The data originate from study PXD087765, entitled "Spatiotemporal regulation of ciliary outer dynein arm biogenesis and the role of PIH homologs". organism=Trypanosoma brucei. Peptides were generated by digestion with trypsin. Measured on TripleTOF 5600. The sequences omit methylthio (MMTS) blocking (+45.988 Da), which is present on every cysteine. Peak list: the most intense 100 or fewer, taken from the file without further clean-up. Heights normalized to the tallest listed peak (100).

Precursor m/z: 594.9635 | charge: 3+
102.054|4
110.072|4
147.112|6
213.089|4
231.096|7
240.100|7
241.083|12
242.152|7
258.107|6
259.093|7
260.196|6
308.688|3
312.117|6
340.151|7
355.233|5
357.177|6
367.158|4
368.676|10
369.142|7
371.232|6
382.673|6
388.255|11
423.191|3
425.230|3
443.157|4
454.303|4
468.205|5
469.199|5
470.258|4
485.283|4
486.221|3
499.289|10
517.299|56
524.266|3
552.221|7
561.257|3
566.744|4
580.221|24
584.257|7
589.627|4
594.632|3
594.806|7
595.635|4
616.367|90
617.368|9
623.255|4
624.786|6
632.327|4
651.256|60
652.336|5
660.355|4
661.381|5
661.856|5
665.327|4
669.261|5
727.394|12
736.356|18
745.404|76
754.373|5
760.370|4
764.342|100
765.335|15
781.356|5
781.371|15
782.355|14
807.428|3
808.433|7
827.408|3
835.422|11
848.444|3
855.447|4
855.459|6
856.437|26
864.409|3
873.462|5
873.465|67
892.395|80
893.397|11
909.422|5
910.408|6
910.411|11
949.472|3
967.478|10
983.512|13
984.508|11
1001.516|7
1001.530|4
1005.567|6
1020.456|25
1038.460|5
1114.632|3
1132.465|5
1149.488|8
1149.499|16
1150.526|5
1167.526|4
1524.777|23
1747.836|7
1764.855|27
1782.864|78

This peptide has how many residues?
It contains 15 residues.

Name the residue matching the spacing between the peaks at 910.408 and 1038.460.
The match is glutamine (Q): gap 128.052, residue mass 128.059.

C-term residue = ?
Lysine (K).

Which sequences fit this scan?
#1 EEAMHALQQEVEQLK (0.99)

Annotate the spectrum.
147.112: y1+, 260.196: y2+, 388.255: y3+, 517.299: y4+, 616.367: y5+, 308.688: y5++, 745.404: y6+, 873.465: y7+, 1001.530: y8+, 1114.632: y9+, 661.856: y11++, 1524.777: y13+, 827.408: y14++, 259.093: b2+, 669.261: b6+, 782.355: b7+, 910.408: b8+, 1038.460: b9+, 1167.526: b10+, 584.257: b10++, 371.232: y3-NH3+, 499.289: y4-H2O+, 855.459: y7-H2O+, 856.437: y7-NH3+, 983.512: y8-H2O+, 754.373: y13-NH3++, 241.083: b2-H2O+, 312.117: b3-H2O+, 443.157: b4-H2O+, 580.221: b5-H2O+, 651.256: b6-H2O+, 764.342: b7-H2O+, 382.673: b7-H2O++, 892.395: b8-H2O+, 1020.456: b9-H2O+, 1149.499: b10-H2O+, 624.786: b11-H2O++, 102.054: a1+, 231.096: a2+, 1782.864: prec+, 240.100: int(QE-H2O), 242.152: int(LQ), 258.107: int(QE), 357.177: int(QEV), 470.258: int(VEQL), 486.221: int(QEVE), 110.072: imm H, 617.368: y5+ M+1, 765.335: b7-H2O+ M+1, 893.397: b8-H2O+ M+1, 984.508: y8-H2O+ M+1